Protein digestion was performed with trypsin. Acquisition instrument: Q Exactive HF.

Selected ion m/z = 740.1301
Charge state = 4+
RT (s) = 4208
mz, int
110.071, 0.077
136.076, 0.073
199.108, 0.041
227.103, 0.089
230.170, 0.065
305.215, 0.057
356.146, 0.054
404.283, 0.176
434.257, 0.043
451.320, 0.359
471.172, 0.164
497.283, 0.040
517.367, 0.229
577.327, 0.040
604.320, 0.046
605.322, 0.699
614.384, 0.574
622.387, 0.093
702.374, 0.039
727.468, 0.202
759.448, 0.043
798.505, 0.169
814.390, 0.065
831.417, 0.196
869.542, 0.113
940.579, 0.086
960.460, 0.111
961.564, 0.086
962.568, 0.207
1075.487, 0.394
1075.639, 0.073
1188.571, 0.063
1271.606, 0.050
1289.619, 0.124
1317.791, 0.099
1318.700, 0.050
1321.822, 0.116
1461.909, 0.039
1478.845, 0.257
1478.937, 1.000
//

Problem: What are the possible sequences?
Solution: (+304.21)-EGNPEEDITADQTNAQAAALYK(+304.21) (prob. 0.99)

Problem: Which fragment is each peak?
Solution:
136.08,immonium Y
199.11,int(PE-CO)
227.10,int(PE)
305.22,tag ion
356.15,int(PEE)
434.26,b1
451.32,y1
471.17,int(PEED)
577.33,a3
605.32,b3
614.38,y2
702.37,b4
727.47,y3
798.51,y4
814.39,b5-NH3
831.42,b5
869.54,y5
940.58,y6
960.46,b6
1075.49,b7
1188.57,b8
1271.61,b9-H2O
1289.62,b9

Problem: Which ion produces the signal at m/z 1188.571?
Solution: m/z 1188.571 represents b8, namely the first 8 residues (EGNPEEDI), charge 1+.